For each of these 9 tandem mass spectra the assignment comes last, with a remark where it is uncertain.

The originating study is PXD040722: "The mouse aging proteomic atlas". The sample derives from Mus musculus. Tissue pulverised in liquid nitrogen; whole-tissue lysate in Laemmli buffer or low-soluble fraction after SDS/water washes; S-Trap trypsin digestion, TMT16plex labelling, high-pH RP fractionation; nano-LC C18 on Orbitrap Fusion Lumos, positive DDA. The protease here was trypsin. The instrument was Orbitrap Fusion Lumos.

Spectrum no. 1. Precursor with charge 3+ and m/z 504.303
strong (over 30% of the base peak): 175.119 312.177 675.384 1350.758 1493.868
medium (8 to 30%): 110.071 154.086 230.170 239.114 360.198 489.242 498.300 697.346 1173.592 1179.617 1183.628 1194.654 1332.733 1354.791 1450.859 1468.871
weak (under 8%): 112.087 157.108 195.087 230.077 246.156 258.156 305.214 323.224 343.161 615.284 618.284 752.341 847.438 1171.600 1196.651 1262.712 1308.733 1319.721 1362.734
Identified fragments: 112.087 imm. R-NH3 | 157.108 y1-H2O | 175.119 y1 | 305.214 intact tag | 360.198 y3 | 489.242 y4 | 498.300 parent-H2O+++ | 618.284 y5 | 1262.712 b5-NH3
First choice: (tmtpro)-K(tmtpro)REEQGR 85%
Cleavages seen: 4 of 6
Protein: Anion exchange protein 2 (Slc4a2, P13808)

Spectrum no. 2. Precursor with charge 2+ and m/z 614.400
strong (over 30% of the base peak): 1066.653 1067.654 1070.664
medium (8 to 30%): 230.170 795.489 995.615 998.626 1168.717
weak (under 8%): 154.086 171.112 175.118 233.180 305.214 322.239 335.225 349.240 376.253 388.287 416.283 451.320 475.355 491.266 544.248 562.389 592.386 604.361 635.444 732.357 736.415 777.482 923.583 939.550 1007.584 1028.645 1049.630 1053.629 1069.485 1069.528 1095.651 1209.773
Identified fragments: no assignments
First choice: no peptide assigned

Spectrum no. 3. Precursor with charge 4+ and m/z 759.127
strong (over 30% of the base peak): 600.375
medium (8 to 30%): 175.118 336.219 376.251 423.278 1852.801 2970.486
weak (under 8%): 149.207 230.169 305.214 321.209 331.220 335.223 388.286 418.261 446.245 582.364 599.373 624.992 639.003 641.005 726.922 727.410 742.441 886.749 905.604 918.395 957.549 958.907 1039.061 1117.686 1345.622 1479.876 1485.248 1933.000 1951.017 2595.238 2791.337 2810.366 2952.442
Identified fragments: 175.118 y1 | 305.214 intact tag | 331.220 y2 | 376.251 b1 | 446.245 y3 | 886.749 y24+++ | 905.604 b3 | 958.907 y20++ | 1117.686 b5 | 1852.801 y20-CH4SO
First choice: (tmtpro)-APK(tmtpro)PDGPGGGPGGSHM(ox)GGNYGDDRR 90%
Cleavages seen: 6 of 24

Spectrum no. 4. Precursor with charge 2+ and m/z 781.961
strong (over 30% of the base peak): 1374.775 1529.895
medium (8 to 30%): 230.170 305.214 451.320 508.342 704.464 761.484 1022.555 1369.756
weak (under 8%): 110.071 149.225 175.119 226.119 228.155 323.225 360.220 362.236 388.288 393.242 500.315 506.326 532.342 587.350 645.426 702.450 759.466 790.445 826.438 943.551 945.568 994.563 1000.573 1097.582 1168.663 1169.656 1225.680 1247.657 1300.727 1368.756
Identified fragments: no assignments
First choice: no confident match

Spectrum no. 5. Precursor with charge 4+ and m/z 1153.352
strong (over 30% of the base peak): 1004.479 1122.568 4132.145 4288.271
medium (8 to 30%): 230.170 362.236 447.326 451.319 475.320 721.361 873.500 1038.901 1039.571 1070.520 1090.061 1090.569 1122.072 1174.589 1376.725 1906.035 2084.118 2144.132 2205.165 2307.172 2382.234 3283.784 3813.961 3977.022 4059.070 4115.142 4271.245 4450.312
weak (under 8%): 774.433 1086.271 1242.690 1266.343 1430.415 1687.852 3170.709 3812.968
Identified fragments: no assignments
First choice: no reliable match

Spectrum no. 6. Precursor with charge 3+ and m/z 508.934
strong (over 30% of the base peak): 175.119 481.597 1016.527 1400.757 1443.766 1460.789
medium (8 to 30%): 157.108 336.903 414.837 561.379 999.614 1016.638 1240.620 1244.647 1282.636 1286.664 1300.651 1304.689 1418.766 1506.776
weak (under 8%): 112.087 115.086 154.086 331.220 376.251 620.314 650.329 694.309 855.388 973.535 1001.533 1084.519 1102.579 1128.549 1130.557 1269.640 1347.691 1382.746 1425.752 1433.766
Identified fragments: 112.087 imm. R-NH3 | 157.108 y1-H2O | 175.119 y1 | 331.220 y2 | 376.251 b1 | 1001.533 b6-CH4SO
First choice: (tmtpro)-AM(ox)REQEERR 55%

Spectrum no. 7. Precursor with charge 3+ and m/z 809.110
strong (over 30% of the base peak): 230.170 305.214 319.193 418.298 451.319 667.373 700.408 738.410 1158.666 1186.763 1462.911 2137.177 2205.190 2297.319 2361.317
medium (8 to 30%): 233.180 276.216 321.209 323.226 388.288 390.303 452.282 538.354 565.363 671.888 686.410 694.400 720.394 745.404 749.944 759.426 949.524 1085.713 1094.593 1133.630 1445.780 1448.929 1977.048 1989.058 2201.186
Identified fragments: 305.214 intact tag | 390.303 a1 | 418.298 b1 | 451.319 y1 | 565.363 y2 | 671.888 y6++ | 694.400 y3 | 745.404 y7++
First choice: (tmtpro)-LM(ox)EEIM(ox)SEK(tmtpro)ENK(tmtpro) 75%

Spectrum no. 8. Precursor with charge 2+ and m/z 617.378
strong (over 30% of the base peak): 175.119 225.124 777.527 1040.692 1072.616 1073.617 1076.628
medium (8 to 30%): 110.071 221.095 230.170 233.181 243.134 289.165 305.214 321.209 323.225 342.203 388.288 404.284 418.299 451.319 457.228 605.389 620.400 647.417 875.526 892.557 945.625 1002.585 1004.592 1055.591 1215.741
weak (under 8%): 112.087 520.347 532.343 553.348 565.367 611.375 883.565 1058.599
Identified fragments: 112.087 imm. R-NH3 | 175.119 y1 | 225.124 b2-H2O | 243.134 b2 | 305.214 intact tag | 342.203 b3 | 457.228 b4 | 647.417 y3-NH3 | 777.527 y4 | 875.526 y5-NH3 | 892.557 y5
First choice: (ac)-SLVDLGK(tmtpro)R 60%

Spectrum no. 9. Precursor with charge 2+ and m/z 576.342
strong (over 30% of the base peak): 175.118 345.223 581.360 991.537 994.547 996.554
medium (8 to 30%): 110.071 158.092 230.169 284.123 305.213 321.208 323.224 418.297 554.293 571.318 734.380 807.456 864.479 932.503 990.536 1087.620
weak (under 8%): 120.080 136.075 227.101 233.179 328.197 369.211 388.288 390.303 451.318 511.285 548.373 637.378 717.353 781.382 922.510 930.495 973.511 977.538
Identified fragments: 136.075 imm. Y | 158.092 y1-NH3 | 175.118 y1 | 284.123 internal PEG | 305.213 intact tag | 328.197 y3-NH3 | 345.223 y3 | 390.303 a1 | 418.297 b1 | 554.293 y5-NH3 | 571.318 y5 | 581.360 b2 | 717.353 y6-NH3 | 734.380 y6 | 807.456 b4 | 864.479 b5
First choice: (tmtpro)-LYPEGLR 40%; or (tmtpro)-IYPEGLR 40%
Leucine and isoleucine cannot be told apart here.